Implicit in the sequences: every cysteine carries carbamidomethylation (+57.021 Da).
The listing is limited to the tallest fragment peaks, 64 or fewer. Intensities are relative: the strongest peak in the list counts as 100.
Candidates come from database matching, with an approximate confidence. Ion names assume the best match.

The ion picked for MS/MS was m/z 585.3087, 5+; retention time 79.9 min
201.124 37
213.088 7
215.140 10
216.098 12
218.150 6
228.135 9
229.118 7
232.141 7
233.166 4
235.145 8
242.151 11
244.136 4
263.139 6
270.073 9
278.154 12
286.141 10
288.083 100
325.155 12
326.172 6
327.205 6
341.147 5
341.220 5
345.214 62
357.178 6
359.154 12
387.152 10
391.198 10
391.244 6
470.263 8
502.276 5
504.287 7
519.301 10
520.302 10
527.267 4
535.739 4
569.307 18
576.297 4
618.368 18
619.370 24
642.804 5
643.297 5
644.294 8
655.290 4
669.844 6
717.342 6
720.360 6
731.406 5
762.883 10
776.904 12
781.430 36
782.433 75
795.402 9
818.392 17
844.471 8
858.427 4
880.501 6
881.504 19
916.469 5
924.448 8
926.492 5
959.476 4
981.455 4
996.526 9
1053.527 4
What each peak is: 232.141 (y2), 569.307 (b5), 644.294 (y6), 795.402 (b7), 858.427 (y8), 924.448 (b8), 959.476 (y9)
Peptide: SRPIDPEELALLHNIHQTTISGHMGR, 90%
Error: +4.8 ppm
Explained intensity: 7%
Observed mass: 2921.507 Da
Likely co-fragmented peptide: DGDVYVQLMK (2+), giving 278.154 (y2), 288.083 (b3), 387.152 (b4), 519.301 (y4), 618.368 (y5), 781.430 (y6), 880.501 (y7)

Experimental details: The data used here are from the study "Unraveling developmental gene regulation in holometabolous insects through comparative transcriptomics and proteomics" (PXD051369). The sample is from Bombyx mori. Experimental condition: material: whole animal; time: pupa, day 3 post-pupation; stage: pupa. enzyme=trypsin. Tandem mass spectra were obtained on Orbitrap Exploris 480 by means of HCD fragmentation.